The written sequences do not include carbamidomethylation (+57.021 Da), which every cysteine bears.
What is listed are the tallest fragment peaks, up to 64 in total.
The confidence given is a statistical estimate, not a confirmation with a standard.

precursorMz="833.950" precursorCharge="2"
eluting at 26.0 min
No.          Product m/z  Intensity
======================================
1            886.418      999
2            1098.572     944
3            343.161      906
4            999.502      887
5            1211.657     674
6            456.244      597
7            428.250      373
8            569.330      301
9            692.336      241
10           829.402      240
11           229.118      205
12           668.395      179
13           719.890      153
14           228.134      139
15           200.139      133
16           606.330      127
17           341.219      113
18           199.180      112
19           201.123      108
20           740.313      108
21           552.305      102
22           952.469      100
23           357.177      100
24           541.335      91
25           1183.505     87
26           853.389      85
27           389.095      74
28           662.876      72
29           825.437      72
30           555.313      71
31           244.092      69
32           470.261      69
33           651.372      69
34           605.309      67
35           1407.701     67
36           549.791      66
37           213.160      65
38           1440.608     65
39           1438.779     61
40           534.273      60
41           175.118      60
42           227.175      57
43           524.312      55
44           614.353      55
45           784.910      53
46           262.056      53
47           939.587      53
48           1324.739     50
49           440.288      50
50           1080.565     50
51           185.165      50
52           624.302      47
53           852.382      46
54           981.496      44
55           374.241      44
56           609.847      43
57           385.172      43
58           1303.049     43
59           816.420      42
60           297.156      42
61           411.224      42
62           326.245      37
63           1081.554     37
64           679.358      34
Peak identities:
374.24	y4
534.27	y5 +C
605.31	y6 +A
692.34	y7 +S
829.40	y8 +H
886.42	y9 +G
999.50	y10 +I
1098.57	y11 +V
549.79	y11++
1211.66	y12 +I
606.33	y12++
1324.74	y13 +I
662.88	y13++
1438.78	y14 +N
719.89	y14++
229.12	b2 +VE
343.16	b3 +N
456.24	b4 +I
569.33	b5 +I
668.40	b6 +V
1407.70	b14
981.50	y10-H2O
1080.57	y11-H2O
1081.55	y11-NH3
552.31	b5-NH3
651.37	b6-NH3
201.12	a2
428.25	a4
541.34	a5
825.44	precursor-NH3++
185.17	int IV-CO
199.18	int II-CO
200.14	int NI-CO
213.16	int IV
227.18	int II
228.13	int NI
244.09	int EN
326.25	int IIV
341.22	int NII
357.18	int ENI
440.29	int NIIV
470.26	int ENII
Putative IDs:
* VENIIVIGHSACGGIK - 0.85
* VENILVIGHSACGGIK - 0.15
Mass alone cannot separate the I and L versions.
Monoisotopic mass: 1665.8872 Da | Bond coverage: 12 of 15

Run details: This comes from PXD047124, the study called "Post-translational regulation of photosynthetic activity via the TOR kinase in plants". Taxonomy: Nicotiana benthamiana. Sample conditions: material: leaf. Protease used: trypsin. Recorded with HCD fragmentation (instrument: Q Exactive).